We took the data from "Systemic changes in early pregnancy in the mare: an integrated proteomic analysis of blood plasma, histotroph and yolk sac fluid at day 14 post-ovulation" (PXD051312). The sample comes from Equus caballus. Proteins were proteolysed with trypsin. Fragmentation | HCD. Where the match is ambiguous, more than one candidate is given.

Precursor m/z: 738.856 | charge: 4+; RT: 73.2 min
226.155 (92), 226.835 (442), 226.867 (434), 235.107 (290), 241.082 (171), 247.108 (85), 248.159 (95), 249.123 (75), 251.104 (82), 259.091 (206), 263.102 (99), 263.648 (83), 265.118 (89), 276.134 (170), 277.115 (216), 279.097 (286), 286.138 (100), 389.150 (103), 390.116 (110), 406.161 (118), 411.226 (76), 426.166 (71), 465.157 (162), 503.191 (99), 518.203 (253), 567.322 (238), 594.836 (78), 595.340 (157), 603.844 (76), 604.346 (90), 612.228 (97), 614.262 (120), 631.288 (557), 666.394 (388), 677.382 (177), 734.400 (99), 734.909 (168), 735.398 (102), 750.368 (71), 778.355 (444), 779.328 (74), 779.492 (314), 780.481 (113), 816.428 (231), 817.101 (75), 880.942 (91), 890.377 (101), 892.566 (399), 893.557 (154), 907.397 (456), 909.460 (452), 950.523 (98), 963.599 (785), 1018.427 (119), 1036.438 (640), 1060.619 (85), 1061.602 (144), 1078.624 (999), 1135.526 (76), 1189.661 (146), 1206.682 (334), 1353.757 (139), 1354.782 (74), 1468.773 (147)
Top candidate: KNC[Carbamidomethyl]DLFEEVGEYDFQN[Deamidated]ALIVRYTK, 0.99
Elemental formula: C132H198N32O43S; Monoisotopic mass: 2951.4011 Da; Intensity explained: 77%; Cleavages seen: 18 of 23; Species: Equus caballus; Neutral mass: 2951.395 Da; Order not fixed by the main ion series: K1-D4, T23-K24
Peaks accounted for: internal DF-CO = 235.107; internal EE-H2O = 241.082; internal YT-H2O = 247.108; y2 = 248.159; internal YD-CO = 251.104; internal EE = 259.091; internal DF = 263.102; internal YT = 265.118; internal FQ = 276.134; internal YD = 279.097; internal EVG = 286.138; internal C[Carbamidomethyl]DL = 389.150; internal FEE = 406.161; y3 = 411.226; internal YDF = 426.166; internal NC[Carbamidomethyl]DL = 503.191; b4 = 518.203; y4 = 567.322; y10-H2O++ = 594.836; y10-NH3++ = 595.340; y10++ = 603.844; y10++ iso1 = 604.346; b5-NH3 = 614.262; b5 = 631.288; y5 = 666.394; y11++ = 677.382; b6 = 778.355; y13++ = 816.428; y14++ = 880.942; b7-NH3 = 890.377; y7 = 892.566; b7 = 907.397; y15++ = 909.460; y8 = 963.599; b8-H2O = 1018.427; b8 = 1036.438; y9-H2O = 1060.619; y9-NH3 = 1061.602; y9 = 1078.624; b9 = 1135.526; y10-NH3 = 1189.661; y10 = 1206.682; y11 = 1353.757; y12 = 1468.773